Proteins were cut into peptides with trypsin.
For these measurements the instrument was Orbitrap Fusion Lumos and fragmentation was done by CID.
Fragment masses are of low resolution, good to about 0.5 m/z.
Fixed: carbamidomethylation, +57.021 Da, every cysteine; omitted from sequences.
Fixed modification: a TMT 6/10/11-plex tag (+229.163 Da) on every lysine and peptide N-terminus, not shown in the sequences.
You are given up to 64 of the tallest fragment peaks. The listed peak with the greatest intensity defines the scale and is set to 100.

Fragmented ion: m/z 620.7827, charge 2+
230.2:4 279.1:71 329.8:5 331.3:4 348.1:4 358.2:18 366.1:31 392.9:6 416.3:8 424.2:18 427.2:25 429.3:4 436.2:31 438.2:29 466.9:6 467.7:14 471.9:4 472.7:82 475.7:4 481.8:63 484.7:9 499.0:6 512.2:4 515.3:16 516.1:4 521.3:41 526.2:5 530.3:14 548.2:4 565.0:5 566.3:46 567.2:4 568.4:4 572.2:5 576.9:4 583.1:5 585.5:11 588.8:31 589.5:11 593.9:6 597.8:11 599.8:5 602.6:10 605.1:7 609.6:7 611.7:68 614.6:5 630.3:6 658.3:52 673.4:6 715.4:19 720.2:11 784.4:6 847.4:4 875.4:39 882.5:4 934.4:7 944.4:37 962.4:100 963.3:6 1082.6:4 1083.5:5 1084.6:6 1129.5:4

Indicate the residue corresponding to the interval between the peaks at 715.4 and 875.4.
A residue mass of 160.0, that of cysteine (C) with carbamidomethylation, matches the observed gap of 160.0.

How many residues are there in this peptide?
9 residues in total.

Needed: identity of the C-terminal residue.
Tyrosine, written Y.

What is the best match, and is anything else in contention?
GAYHGCSPY (very strong, 99%)

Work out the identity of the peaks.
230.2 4 ?
279.1 71 y2
329.8 5 ?
331.3 4 ?
348.1 4 y3-H2O
358.2 18 b2
366.1 31 y3
392.9 6 ?
416.3 8 ?
424.2 18 ?
427.2 25 ?
429.3 4 ?
436.2 31 ?
438.2 29 b6++
466.9 6 ?
467.7 14 ?
471.9 4 ?
472.7 82 ?
475.7 4 ?
481.8 63 b7++
484.7 9 ?
499.0 6 ?
512.2 4 ?
515.3 16 ?
516.1 4 ?
521.3 41 b3
526.2 5 y4
530.3 14 b8++
548.2 4 ?
565.0 5 ?
566.3 46 ?
567.2 4 ?
568.4 4 ?
572.2 5 ?
576.9 4 ?
583.1 5 ?
585.5 11 ?
588.8 31 ?
589.5 11 ?
593.9 6 ?
597.8 11 ?
599.8 5 ?
602.6 10 ?
605.1 7 ?
609.6 7 ?
611.7 68 parent-H2O++
614.6 5 ?
630.3 6 a4
658.3 52 b4
673.4 6 ?
715.4 19 b5
720.2 11 y6
784.4 6 ?
847.4 4 a6
875.4 39 b6
882.5 4 ?
934.4 7 a7
944.4 37 b7-H2O
962.4 100 b7
963.3 6 b7 M+1
1082.6 4 ?
1083.5 5 ?
1084.6 6 ?
1129.5 4 ?

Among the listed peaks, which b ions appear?
b2, b3, b4, b5, b6, b7 and b8.

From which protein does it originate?
Alanine--glyoxylate aminotransferase 2, mitochondrial (Agxt2, Q64565), residues 193 to 201.

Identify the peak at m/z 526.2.
You are looking at y4 at m/z 526.2, which corresponds to the last 4 residues (CSPY), charge 1+.